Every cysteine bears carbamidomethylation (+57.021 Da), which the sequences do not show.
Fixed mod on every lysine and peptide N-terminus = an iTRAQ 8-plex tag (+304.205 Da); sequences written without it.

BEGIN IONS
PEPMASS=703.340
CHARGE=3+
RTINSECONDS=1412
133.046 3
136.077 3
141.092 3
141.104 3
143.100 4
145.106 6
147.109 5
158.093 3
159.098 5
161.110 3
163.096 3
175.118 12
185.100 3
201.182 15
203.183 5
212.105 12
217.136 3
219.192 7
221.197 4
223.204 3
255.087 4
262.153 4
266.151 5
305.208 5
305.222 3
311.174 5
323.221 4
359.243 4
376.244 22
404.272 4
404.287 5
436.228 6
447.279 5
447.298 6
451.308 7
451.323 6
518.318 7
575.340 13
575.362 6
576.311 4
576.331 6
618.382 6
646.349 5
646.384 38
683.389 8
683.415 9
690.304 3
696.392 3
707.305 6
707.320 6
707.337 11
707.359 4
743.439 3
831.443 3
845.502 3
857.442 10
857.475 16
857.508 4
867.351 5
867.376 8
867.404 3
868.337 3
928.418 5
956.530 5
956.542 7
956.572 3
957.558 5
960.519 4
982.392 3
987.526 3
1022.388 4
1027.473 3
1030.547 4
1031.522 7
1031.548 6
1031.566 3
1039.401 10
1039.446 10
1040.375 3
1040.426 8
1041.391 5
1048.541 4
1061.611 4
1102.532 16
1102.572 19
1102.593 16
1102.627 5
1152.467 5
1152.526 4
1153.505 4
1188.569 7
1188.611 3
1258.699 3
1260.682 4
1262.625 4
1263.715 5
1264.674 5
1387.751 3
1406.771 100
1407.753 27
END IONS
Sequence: AAAGAPNVLGDCPFCQR (0.99)
Mods: only the fixed ones
Calculated mass: 2107.0246 Da
Intensity explained: 24%
Bond coverage: 13 of 16
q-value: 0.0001
Protein: Glutathione S-transferase (Ahy_B09g099553, A0A444XU46)
Measured neutral mass: 2106.998 Da
Fragment annotation: y1-NH3 158.093, y1 175.118, b1 376.244, b2 447.279, b3 518.318, b4 575.340, a5 618.382, b5 646.384, y5-NH3 690.304, y5 707.337, b6 743.439, b7 857.475, y6 867.351, b8 956.542, y7 982.392, y8-NH3 1022.388, y8 1039.401, y9 1152.467

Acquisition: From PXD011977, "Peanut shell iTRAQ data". The sample was obtained from Arachis hypogaea. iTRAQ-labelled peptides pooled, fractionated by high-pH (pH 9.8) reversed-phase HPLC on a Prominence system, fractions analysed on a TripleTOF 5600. Conditions of this sample: run type: fraction series; material: shell; extract: high-pH reversed-phase peptide fraction; itraq channels: mixed treatment conditions. The protease used was trypsin. Acquisition instrument: TripleTOF 5600.